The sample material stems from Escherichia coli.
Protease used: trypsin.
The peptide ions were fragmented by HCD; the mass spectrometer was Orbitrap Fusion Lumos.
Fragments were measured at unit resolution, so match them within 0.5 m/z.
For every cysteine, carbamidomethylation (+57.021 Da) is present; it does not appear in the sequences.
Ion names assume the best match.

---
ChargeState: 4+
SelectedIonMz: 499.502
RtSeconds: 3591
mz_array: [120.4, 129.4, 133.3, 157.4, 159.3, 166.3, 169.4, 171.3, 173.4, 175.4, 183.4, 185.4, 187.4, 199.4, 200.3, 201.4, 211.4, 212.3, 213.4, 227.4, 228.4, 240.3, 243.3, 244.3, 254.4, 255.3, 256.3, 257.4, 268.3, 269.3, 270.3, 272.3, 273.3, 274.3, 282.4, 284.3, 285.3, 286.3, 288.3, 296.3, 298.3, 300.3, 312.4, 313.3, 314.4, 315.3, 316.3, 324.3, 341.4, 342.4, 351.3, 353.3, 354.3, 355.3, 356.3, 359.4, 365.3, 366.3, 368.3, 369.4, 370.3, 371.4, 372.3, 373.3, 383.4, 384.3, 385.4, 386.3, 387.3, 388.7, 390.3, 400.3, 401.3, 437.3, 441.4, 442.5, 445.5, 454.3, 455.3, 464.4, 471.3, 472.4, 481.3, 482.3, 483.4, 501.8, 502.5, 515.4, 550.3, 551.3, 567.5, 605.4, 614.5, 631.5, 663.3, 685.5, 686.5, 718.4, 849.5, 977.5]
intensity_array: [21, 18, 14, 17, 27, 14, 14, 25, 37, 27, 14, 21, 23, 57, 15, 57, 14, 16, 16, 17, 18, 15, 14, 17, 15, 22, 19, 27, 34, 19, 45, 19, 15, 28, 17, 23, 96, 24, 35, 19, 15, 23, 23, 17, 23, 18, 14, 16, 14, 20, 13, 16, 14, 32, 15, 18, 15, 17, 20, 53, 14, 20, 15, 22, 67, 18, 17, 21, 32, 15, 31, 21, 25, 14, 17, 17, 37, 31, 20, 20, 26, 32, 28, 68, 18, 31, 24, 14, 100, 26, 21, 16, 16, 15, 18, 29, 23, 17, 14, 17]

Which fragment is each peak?
175.4 [y1] | 390.3 [y3] | 550.3 [y4] | 663.3 [y5] | 285.3 [b2] | 227.4 [b4^2] | 501.8 [b8^2] | 567.5 [b9^2] | 631.5 [b10^2] | 257.4 [a2] | 159.3 [immonium W] | 551.3 [y4 M+1]

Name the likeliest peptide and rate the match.
FHPAWHLLMQALCTNR [firm, 99%]

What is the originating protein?
Putative acyl-CoA dehydrogenase AidB (aidB, P33224), residues 84 to 99.

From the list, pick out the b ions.
b2, b4, b8, b9 and b10.

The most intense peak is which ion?
The ion at m/z 550.3 is y4, corresponding to the last 4 residues (CTNR), charge 1+.

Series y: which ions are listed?
y1, y3, y4 and y5.